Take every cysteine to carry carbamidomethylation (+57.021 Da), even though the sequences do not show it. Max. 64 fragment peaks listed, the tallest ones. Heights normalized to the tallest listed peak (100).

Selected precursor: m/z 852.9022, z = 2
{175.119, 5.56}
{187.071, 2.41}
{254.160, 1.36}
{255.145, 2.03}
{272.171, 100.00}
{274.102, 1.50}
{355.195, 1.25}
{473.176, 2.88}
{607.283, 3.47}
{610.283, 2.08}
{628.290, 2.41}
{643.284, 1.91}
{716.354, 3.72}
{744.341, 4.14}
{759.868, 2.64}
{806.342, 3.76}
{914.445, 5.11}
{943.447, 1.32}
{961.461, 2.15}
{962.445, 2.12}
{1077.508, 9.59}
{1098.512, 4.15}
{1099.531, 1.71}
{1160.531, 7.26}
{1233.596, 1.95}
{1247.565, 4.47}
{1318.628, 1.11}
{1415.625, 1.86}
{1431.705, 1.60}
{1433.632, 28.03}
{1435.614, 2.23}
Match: GESPTGVYGIHGYDPR
Confidence: firm, 99%
PTMs: none
Molecular formula: C75H109N21O25
Precursor error: -0.3 ppm
Explained intensity: 89%
Bond coverage: 9 of 15
Protein: Uncharacterized protein (NEZAVI_LOCUS13872, A0A9P0MW20)
Protein positions: 341-356
Observed mass: 1703.790 Da
Order taken from the database: G1-E2, P4-T5, G6-V7, G9-I10, G12-D14
Matched peaks: 175.119: y1+; 187.071: b2+; 254.160: y2-H2O+; 255.145: y2-NH3+; 272.171: y2+; 274.102: b3+; 355.195: internal-PTGV; 473.176: internal-HGYD; 607.283: y5+; 610.283: b7-H2O+; 628.290: b7+; 716.354: y13++; 744.341: y6+; 759.868: y14++; 914.445: y8+; 943.447: b10-H2O+; 961.461: b10+; 1077.508: y9+; 1098.512: b11+; 1233.596: y11+; 1415.625: b14-H2O+; 1431.705: y13+; 1433.632: b14+

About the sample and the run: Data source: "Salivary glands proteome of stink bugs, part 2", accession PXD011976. Species sampled: Nezara viridula. The sample: material: salivary glands; sex and stage: mature female; extract: soluble protein extract, trypsin digest. Protease used: trypsin. For these measurements the instrument was Q Exactive Plus.